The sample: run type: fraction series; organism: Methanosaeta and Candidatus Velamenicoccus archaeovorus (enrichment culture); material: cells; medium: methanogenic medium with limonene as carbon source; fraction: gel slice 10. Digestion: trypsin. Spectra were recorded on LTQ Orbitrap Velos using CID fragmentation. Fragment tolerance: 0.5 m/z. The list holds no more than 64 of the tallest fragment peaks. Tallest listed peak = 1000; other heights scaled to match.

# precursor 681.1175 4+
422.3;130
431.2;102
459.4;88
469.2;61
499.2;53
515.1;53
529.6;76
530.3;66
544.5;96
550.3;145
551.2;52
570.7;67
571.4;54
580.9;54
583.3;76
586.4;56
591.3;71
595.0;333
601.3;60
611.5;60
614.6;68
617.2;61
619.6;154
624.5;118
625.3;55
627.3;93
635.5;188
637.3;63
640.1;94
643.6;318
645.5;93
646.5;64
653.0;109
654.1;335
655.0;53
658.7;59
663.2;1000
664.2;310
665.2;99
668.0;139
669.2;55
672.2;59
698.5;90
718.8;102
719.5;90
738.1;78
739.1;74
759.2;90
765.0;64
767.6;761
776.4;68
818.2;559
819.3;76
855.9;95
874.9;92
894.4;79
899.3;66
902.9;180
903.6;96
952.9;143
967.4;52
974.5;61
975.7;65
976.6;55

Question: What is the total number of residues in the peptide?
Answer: The peptide is 27 residues long.

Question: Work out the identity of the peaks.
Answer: 422.3 y3 +QFK | 550.3 y4 +Q | 663.2 y5 +I | 776.4 y6 +L | 624.5 y11^2 | 668.0 y12^2 +S | 767.6 y15^2 +GAA | 874.9 y17^2 +LT | 902.9 y18^2 +G | 952.9 y19^2 +V | 974.5 b10 | 595.0 b12^2 +LT | 818.2 y16^2 or b8 | 551.2 y4 iso1 | 664.2 y5 iso1

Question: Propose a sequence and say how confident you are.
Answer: VNAASEFVVGLTGAASATVEALIQQFK
Certainty: almost certain

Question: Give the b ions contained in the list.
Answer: b10 and b12.

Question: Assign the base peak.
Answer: It is y5 at m/z 663.2: the last 5 residues (IQQFK), charge 1+.